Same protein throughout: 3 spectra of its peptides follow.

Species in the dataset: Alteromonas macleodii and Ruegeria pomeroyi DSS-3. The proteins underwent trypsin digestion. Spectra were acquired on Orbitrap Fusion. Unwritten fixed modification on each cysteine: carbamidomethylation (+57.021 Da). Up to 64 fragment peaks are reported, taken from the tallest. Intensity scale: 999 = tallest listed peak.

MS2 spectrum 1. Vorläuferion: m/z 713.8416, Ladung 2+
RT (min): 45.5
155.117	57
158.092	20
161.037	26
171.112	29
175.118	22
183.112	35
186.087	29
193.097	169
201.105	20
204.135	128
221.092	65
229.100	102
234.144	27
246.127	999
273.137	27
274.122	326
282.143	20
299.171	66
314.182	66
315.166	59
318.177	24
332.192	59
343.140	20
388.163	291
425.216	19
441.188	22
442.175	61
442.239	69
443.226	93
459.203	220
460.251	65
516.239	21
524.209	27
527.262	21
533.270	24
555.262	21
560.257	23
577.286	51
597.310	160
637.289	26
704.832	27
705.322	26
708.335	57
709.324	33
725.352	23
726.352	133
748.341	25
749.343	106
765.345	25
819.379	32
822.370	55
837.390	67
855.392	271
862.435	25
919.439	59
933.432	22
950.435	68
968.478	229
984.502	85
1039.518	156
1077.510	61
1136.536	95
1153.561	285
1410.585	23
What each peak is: 204.135 [y2+], 332.192 [y3+], 460.251 [y4+], 597.310 [y5+], 726.352 [y6+], 855.392 [y7+], 968.478 [y8+], 1039.518 [y9+], 1153.561 [y10+], 577.286 [y10++], 274.122 [b2+], 388.163 [b3+], 459.203 [b4+], 314.182 [y3-H2O+], 315.166 [y3-NH3+], 442.239 [y4-H2O+], 443.226 [y4-NH3+], 709.324 [y6-NH3+], 837.390 [y7-H2O+], 1136.536 [y10-NH3+], 441.188 [b4-H2O+], 442.175 [b4-NH3+], 555.262 [b5-NH3+], 246.127 [a2+], 704.832 [prec-H2O++], 705.322 [prec-NH3++], 158.092 [internal-NA-CO], 186.087 [internal-NA], 299.171 [internal-LNA], 524.209 [internal-EEHQ]
Candidate: CLNALEEHQQGK (prob. 99%)
Further peaks fit a co-eluting peptide: GYEGTGLSESQNGK, 2+, precursor 713.83. Ions: 221.092 [b2+], 318.177 [y3+], 533.270 [y5+], 749.343 [y7+], 765.345 [b8+], 1077.510 [y11+]

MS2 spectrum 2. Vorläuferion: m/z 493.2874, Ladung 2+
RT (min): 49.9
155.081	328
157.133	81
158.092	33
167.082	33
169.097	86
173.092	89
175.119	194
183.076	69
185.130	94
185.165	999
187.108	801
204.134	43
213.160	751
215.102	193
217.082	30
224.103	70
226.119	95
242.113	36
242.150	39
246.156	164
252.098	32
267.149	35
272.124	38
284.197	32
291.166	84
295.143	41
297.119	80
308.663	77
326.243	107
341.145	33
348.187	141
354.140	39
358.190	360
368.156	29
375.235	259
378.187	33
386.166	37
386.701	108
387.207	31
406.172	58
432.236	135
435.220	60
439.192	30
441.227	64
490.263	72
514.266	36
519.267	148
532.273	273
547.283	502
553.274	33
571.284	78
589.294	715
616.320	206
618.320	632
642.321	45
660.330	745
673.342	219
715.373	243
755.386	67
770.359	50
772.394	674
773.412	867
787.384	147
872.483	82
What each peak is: 204.134 [y2+], 291.166 [y3+], 348.187 [y4+], 435.220 [y5+], 532.273 [y6+], 589.294 [y7+], 660.330 [y8+], 773.412 [y9+], 387.207 [y9++], 872.483 [y10+], 213.160 [b2+], 326.243 [b3+], 187.108 [y2-NH3+], 514.266 [y6-H2O+], 571.284 [y7-H2O+], 642.321 [y8-H2O+], 185.165 [a2+], 155.081 [internal-GP], 157.133 [internal-IA-CO], 185.130 [internal-IA], 224.103 [internal-GPS-H2O], 226.119 [internal-AGP], 242.113 [internal-GPS], 242.150 [internal-IAG], 284.197 [internal-VIA], 386.166 [internal-PSGSG]
Candidate: IVIAGPSGSGK (prob. 99%)

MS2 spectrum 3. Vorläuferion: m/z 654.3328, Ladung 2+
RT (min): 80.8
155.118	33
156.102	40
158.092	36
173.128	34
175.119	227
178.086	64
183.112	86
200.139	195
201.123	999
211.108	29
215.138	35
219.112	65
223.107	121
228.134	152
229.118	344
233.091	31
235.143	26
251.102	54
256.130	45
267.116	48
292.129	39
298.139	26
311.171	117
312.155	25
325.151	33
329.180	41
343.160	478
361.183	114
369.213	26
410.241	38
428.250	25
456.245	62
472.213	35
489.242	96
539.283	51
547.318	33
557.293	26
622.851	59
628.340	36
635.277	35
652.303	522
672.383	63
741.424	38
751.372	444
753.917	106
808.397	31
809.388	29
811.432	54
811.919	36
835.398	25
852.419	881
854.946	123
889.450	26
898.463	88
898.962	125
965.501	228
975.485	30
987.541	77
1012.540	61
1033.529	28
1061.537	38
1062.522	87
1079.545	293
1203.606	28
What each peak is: 175.119 [y1+], 361.183 [y3+], 489.242 [y4+], 652.303 [y5+], 751.372 [y6+], 852.419 [y7+], 965.501 [y8+], 1079.545 [y9+], 229.118 [b2+], 343.160 [b3+], 456.245 [b4+], 557.293 [b5+], 158.092 [y1-NH3+], 472.213 [y4-NH3+], 635.277 [y5-NH3+], 835.398 [y7-NH3+], 1061.537 [y9-H2O+], 1062.522 [y9-NH3+], 211.108 [b2-H2O+], 325.151 [b3-H2O+], 539.283 [b5-H2O+], 201.123 [a2+], 428.250 [a4+], 200.139 [internal-IN-CO], 215.138 [internal-LT], 228.134 [internal-IN], 292.129 [internal-YQ], 311.171 [internal-NLT-H2O], 329.180 [internal-NLT]
Candidate: DINLTVYQGER (prob. 99%)

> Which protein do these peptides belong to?
Glutamate/glutamine/aspartate/asparagine ABC transporter, ATP-binding protein (SPO0522, Q5LW21, Ruegeria pomeroyi).

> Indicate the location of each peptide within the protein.
DINLTVYQGER (40-50), IVIAGPSGSGK (51-61), CLNALEEHQQGK (67-78).

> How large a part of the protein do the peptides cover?
Of the 263 residues in the protein, the peptides cover 34, or 13%.